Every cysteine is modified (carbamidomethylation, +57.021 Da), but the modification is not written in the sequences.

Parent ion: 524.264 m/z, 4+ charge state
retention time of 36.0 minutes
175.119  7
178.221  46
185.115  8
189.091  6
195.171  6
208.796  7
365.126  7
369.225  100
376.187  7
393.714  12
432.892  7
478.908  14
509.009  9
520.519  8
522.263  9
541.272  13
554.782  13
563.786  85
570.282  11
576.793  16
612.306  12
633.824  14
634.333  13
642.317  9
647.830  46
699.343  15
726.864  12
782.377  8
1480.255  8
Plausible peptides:
* TRRPK(+114.04)EEDPATGTGDPPR [90%]
Modifications: a diglycine remnant of ubiquitin on K5
Molecular formula: C85H140N30O32
Calculated monoisotopic mass: 2093.0250 Da
Bonds covered: 8 of 17
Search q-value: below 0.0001
Protein match: Ubiquitin carboxyl-terminal hydrolase 5 (USP5, P45974)
Protein positions: 76-93
Measured neutral mass: 2093.027 Da
Residues whose order the peaks leave open: T1-D8, G14-D15
Identified fragments:
- 175.119: y1
- 369.225: y3
- 185.115: y3^2
- 541.272: y5
- 642.317: y6
- 699.343: y7
- 563.786: b8^2
- 376.187: b8^3
- 612.306: b9^2
- 647.830: b10^2
- 726.864: b12^2
- 782.377: y8-H2O
- 554.782: b8-H2O^2

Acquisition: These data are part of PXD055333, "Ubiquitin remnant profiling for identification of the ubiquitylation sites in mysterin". This one is from Homo sapiens. Sample details: strain: HEK293T; material: cells; genotype: mysterin RING finger mutant (H4014N) overexpression; extract: K-ε-GG ubiquitin remnant peptide enrichment. The peptides come from proteins digested with trypsin. The measurements used Orbitrap Fusion Lumos as the mass spectrometer and HCD for fragmentation.